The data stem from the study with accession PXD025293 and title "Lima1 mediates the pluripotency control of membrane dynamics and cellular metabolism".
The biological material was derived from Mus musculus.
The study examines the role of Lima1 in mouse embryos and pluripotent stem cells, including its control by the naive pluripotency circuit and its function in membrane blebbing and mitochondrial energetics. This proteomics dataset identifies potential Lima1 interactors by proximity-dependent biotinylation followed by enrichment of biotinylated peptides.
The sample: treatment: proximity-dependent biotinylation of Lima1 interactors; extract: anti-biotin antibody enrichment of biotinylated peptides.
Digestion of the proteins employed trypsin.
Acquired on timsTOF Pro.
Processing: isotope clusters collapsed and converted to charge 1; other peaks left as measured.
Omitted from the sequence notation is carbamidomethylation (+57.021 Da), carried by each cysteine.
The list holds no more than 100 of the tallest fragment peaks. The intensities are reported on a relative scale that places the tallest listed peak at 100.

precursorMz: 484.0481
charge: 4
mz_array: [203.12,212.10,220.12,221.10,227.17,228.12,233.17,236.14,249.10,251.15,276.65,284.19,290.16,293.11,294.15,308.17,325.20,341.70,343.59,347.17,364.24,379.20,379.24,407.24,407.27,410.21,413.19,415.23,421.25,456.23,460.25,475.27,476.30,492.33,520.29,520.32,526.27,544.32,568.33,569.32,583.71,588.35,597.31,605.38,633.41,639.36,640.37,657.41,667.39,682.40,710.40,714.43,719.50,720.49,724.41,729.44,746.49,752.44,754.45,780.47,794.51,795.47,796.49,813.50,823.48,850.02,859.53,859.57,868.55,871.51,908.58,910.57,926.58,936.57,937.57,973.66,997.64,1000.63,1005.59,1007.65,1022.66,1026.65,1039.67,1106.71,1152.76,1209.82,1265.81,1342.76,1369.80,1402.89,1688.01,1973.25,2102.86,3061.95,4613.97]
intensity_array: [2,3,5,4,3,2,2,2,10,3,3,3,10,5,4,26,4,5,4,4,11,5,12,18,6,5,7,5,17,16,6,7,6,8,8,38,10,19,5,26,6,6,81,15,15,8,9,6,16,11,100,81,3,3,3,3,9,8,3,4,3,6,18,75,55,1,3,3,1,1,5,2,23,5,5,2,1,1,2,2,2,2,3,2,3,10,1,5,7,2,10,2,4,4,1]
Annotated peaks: 407.27 is y3 +IFK, 544.32 is y4 +H, 657.41 is y5 +L, 714.43 is y6 +G, 813.50 is y7 +V, 926.58 is y8 +L, 1039.67 is y9 +L, 1152.76 is y10 +L, 1402.89 is y12 +HL, 308.17 is int. GLH, 347.17 is int. AFQ, 364.24 is int. HLL, 407.24 is int. VGLH, 413.19 is int. FQH, 421.25 is int. GLHI, 460.25 is int. IAFQ, 526.27 is int. FQHL
Top hit: AIAFQHLLLLVGLHIFK (99%)
Mods: none | Elemental formula: C96H153N23O19 | Calculated monoisotopic mass: 1932.1713 Da | Error: -4.1 ppm | Intensity explained: 32% | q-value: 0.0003 | From protein: Myb-binding protein 1A (Mybbp1a, Q7TPV4) | Position in protein: 590-606